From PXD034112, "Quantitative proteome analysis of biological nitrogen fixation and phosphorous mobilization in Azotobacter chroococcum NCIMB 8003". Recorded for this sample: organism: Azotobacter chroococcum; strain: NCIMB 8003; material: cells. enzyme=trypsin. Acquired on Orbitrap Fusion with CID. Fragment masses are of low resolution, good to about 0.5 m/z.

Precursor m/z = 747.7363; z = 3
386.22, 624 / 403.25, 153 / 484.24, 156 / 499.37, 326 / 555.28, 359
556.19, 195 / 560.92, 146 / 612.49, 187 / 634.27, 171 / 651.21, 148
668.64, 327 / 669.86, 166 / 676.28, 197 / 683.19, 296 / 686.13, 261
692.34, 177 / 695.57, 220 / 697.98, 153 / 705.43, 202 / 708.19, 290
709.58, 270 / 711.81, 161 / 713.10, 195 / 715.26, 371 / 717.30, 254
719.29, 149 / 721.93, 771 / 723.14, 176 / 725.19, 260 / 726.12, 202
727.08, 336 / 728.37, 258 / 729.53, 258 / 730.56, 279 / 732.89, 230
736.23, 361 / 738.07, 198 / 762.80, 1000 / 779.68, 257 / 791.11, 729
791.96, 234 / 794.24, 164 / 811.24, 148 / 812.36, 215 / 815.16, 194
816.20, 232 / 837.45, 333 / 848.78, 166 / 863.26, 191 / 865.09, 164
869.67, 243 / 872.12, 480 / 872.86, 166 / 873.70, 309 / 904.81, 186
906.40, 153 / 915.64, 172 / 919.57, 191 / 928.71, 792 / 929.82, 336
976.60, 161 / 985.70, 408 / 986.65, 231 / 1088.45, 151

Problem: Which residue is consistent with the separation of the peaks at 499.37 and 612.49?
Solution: The residue mass of leucine or isoleucine (L/I) is 113.08, which matches the gap of 113.12.

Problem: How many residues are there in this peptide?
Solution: Its length is 19 residues.

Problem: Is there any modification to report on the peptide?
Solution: None.

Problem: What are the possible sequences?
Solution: RDELIAEQAFQQEALINPR [98%]

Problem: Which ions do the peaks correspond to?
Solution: b16++ = 928.71, y3 = 386.22, b15++ = 872.12, y17++ or b17++ = 985.70, b12++ = 715.26, y4 = 499.37, y12++ = 708.19, y7 = 812.36, y5 = 612.49

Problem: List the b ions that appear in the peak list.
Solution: b12, b15 and b16.

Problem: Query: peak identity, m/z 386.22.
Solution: Peak at m/z 386.22, assigned y3: the last 3 residues (NPR), charge 1+.

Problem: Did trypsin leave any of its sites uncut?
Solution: The sequence shows 1: after R1.